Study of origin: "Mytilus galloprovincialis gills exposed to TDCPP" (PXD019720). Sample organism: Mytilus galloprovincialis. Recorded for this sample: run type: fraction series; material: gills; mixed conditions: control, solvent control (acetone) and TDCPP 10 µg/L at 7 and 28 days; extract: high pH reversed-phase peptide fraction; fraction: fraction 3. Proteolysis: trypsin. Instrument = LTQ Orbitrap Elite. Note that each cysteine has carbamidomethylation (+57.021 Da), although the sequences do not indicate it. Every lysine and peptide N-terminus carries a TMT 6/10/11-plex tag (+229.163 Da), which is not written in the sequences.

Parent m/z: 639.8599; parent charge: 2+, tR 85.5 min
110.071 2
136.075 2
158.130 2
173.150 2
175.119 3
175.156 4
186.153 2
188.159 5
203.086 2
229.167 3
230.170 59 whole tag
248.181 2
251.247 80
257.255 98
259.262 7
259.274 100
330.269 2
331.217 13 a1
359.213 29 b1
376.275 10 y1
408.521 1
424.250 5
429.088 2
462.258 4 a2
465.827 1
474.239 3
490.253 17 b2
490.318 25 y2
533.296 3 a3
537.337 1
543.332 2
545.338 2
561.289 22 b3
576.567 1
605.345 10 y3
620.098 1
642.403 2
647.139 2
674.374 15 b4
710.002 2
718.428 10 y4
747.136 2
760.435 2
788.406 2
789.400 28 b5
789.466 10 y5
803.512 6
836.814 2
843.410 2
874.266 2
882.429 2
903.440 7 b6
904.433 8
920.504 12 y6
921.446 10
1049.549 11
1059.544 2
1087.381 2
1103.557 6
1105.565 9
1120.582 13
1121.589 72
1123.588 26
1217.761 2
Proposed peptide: EMALDNK - 98%
Mods: only the fixed ones
Formula: C49[13C]8H97N11[15N]2O17S
Mass error: -0.2 ppm
Backbone bonds with an ion: 6 of 6
Protein's organism: Mytilus galloprovincialis
Stretches of unproven order: none